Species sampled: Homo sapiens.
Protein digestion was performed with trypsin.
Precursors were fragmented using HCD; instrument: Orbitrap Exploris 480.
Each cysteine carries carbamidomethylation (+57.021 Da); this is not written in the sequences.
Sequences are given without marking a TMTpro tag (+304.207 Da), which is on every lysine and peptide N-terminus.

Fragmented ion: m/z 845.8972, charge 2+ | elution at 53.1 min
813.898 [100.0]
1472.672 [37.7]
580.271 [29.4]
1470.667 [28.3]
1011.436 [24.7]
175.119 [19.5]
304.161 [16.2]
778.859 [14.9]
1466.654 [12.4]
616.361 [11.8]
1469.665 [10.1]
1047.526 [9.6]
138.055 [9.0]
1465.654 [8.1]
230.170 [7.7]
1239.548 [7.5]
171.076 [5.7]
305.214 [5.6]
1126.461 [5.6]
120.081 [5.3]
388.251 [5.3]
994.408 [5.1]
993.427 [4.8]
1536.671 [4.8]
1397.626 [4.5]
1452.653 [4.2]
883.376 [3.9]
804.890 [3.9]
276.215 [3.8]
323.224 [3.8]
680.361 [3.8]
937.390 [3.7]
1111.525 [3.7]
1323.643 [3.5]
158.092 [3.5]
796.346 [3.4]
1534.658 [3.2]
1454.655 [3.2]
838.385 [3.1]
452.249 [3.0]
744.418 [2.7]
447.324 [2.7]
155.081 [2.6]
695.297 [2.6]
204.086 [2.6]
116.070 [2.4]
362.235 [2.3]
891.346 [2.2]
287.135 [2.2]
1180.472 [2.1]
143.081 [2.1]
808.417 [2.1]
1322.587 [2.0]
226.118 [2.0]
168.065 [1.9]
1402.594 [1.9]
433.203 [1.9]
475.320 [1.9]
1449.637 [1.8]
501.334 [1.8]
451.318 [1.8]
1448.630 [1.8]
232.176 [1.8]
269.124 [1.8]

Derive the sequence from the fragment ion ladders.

The uncharged mass of the precursor at m/z 845.8972 (2+) is 1689.780 Da.

y ions, from the C-terminus, starting at water plus a proton (19.018):
y1 175.119: +156.101 = R
y2 304.161: +129.042 = E
y3 433.203: +129.042 = E
y4 580.271: +147.068 = F
y5 695.297: +115.026 = D
y6 796.346: +101.049 = T
y7 883.376: +87.030 = S
y8 1011.436: +128.060 = Q
y9 1126.461: +115.025 = D
y10 1239.548: +113.087 = L/I
The whole peptide (MH+) lies 451.24 above the last y ion, matching M(+15.99) with the terminal +304.21

Stepping through the b ions from the N-terminus, beginning from a proton (1.007):
b1 452.249: +451.242 = M(+15.99) with the terminal +304.21
b3 680.361: +228.112 = possibly D + L/I, or E + V, or M + P (order not shown)
b4 808.417: +128.056 = Q
b? 1111.525: +303.108 = a gap, left open

Assigned peptide M[Oxidation]LDQSTDFEER, theoretical mass 1689.784 Da. Note that the steps do not separate L from I.

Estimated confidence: 99%
Peaks accounted for: 120.081 is immonium F; 158.092 is y1-NH3; 175.119 is y1; 287.135 is y2-NH3; 304.161 is y2; 305.214 is whole tag; 433.203 is y3; 452.249 is b1; 501.334 is b2-CH4SO; 580.271 is y4; 616.361 is b3-CH4SO; 680.361 is b3; 695.297 is y5; 744.418 is b4-CH4SO; 796.346 is y6; 808.417 is b4; 813.898 is prec-CH4SO++; 883.376 is y7; 993.427 is y8-H2O; 994.408 is y8-NH3; 1011.436 is y8; 1047.526 is b7-CH4SO; 1111.525 is b7; 1126.461 is y9; 1239.548 is y10; 1323.643 is b9-CH4SO